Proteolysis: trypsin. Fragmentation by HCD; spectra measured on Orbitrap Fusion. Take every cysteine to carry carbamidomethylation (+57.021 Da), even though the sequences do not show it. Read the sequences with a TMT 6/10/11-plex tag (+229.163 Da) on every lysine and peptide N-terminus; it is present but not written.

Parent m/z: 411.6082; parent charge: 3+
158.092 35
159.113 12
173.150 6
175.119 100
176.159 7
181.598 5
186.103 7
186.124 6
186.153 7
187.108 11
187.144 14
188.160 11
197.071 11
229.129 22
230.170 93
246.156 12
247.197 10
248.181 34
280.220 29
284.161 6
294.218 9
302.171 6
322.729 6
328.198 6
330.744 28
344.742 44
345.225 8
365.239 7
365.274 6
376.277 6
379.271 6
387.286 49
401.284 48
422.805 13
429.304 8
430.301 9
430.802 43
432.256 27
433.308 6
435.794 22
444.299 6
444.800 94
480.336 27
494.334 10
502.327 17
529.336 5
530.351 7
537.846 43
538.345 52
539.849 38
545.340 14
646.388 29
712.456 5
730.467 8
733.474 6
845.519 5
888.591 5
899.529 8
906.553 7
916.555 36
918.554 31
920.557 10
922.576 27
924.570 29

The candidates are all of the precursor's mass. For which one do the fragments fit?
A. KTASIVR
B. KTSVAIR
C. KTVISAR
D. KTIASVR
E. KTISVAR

E, which is KTISVAR. Matched ions (b and y): 5 for A, 5 for B, 7 for C, 7 for D and 12 for E.

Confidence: very strong
Peaks accounted for:
175.119: y1
444.800: b4 2+
230.170: whole tag
401.284: b3 2+
344.742: b2 2+
158.092: y1-NH3
646.388: y6
432.256: y4
229.129: y2-NH3
435.794: b4-H2O 2+
545.340: y5
246.156: y2
494.334: b5 2+
294.218: b1 2+
345.225: y3
302.171: TIS internal
284.161: TIS-H2O internal
328.198: y3-NH3
888.591: b4